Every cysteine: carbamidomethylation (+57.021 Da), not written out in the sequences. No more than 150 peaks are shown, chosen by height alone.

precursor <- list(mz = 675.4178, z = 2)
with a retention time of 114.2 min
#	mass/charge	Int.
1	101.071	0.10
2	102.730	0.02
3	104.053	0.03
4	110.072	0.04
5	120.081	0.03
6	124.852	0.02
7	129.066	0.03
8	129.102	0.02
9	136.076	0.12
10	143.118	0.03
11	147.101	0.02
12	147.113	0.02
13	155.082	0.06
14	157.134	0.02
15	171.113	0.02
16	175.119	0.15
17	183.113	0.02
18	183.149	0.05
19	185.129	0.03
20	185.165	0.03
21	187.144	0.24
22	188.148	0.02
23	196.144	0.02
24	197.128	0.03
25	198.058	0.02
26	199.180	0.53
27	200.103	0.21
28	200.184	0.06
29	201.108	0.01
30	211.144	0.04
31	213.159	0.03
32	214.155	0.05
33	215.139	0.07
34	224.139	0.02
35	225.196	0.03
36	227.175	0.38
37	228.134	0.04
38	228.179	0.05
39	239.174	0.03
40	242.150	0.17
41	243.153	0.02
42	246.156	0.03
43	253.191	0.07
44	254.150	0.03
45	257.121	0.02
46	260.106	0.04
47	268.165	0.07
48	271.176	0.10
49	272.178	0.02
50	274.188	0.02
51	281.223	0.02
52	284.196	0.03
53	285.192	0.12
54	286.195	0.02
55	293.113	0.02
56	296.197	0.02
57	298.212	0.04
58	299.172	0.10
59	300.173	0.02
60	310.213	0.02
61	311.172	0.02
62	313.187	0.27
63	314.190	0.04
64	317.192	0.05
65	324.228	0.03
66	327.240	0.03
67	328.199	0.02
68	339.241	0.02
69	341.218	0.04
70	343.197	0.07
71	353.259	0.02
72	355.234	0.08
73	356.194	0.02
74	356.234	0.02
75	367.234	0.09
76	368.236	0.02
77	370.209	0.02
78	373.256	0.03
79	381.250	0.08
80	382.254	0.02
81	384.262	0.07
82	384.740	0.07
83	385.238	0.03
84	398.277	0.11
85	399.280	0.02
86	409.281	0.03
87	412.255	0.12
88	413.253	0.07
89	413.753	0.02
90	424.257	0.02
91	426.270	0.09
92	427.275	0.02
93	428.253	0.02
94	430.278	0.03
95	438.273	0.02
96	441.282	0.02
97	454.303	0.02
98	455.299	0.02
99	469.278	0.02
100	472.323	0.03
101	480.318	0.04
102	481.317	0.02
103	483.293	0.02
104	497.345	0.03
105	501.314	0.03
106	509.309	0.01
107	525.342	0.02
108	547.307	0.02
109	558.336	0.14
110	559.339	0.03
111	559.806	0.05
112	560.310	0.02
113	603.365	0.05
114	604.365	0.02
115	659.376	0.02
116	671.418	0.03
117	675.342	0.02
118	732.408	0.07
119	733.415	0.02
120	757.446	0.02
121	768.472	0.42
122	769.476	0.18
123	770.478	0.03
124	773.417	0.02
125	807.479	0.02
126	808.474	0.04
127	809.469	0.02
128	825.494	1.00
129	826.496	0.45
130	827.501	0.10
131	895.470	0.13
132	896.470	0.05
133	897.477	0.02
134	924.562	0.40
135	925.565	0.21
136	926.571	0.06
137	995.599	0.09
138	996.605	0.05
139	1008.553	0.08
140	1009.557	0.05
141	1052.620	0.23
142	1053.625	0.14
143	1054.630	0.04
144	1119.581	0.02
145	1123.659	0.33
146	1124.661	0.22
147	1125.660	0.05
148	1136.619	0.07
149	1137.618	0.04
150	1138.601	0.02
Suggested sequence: LLAGAVGPLGALAAR - 99%
Mods: none
Elemental formula: C61H108N18O16
Calculated mass: 1348.8191 Da
Precursor mass error: +1.5 ppm
Intensity explained: 71%
Cleavages seen: 13 of 14
Neutral mass: 1348.821 Da
Order taken from the database: none
Fragment ions:
- internal-AG-CO, 101.07
- internal-AG, 129.07
- internal-AV-CO, 143.12
- internal-GP, 155.08
- internal-LA-CO, 157.13
- internal-AV, 171.11
- y1, 175.12
- internal-PL-CO, 183.15
- internal-LA, 185.13
- a2, 199.18
- internal-AGA, 200.10
- a2 isotope, 200.18
- internal-AGA isotope, 201.11
- internal-PL, 211.14
- b2, 227.18
- internal-GAV, 228.13
- b2 isotope, 228.18
- internal-LAG, 242.15
- internal-LAG isotope, 243.15
- y2, 246.16
- internal-VGP, 254.15
- internal-GPL, 268.17
- b3, 298.21
- internal-AGAV, 299.17
- internal-AGAV isotope, 300.17
- internal-LAGA, 313.19
- internal-LAGA isotope, 314.19
- y3, 317.19
- a4, 327.24
- b4, 355.23
- b4 isotope, 356.23
- internal-VGPL, 367.23
- internal-VGPL isotope, 368.24
- y8++, 384.74
- y8++ isotope, 385.24
- a5, 398.28
- a5 isotope, 399.28
- y9++, 413.25
- y9++ isotope, 413.75
- b5, 426.27
- b5 isotope, 427.28
- y4, 430.28
- a6, 497.35
- y5, 501.31
- b6, 525.34
- y6, 558.34
- y6 isotope, 559.34
- y7, 671.42
- y8, 768.47
- y8 isotope, 769.48
- y8 2nd isotope, 770.48
- y9-NH3, 808.47
- y9, 825.49
- y9 isotope, 826.50
- y9 2nd isotope, 827.50
- y10, 924.56
- y10 isotope, 925.57
- y10 2nd isotope, 926.57
- y11, 995.60
- y11 isotope, 996.61
- y12, 1052.62
- y12 isotope, 1053.63
- y12 2nd isotope, 1054.63
- y13, 1123.66
- y13 isotope, 1124.66
- y13 2nd isotope, 1125.66

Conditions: Sample: Chlamydomonas reinhardtii. The sample: strain: 21gr (CC-1690, mt+); genotype: wild type; material: cilia. The digesting enzyme was trypsin. Mass spectrometer: Q Exactive HF. Fragmentation method: HCD.